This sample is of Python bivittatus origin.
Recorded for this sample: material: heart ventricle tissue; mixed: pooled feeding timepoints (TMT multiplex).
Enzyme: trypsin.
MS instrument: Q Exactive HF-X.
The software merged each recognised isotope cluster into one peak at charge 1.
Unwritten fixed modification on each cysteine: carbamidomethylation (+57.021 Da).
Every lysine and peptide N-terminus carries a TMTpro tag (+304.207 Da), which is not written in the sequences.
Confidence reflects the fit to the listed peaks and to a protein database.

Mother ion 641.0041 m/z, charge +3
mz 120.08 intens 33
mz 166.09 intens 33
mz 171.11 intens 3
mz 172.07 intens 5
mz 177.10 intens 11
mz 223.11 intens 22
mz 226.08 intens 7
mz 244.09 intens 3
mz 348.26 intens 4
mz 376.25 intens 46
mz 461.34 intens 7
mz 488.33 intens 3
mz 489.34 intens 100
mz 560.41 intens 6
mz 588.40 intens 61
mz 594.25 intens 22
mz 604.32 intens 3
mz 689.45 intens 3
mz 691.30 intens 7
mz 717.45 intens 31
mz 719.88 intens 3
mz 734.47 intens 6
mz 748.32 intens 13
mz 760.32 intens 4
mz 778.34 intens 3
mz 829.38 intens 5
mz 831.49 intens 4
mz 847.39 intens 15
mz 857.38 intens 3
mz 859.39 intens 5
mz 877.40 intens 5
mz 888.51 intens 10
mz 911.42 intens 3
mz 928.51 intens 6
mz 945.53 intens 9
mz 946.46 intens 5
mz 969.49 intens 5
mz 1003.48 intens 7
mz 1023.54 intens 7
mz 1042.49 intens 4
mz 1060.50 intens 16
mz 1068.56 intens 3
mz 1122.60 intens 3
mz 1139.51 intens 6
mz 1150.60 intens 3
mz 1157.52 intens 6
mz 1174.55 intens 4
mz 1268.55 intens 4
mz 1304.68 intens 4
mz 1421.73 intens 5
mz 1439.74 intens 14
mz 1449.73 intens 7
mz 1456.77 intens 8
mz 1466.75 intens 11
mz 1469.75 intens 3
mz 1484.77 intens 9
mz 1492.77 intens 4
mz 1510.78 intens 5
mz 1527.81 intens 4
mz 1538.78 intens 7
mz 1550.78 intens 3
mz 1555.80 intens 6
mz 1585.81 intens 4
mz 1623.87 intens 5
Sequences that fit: no confident match
Measured neutral mass: 1919.990 Da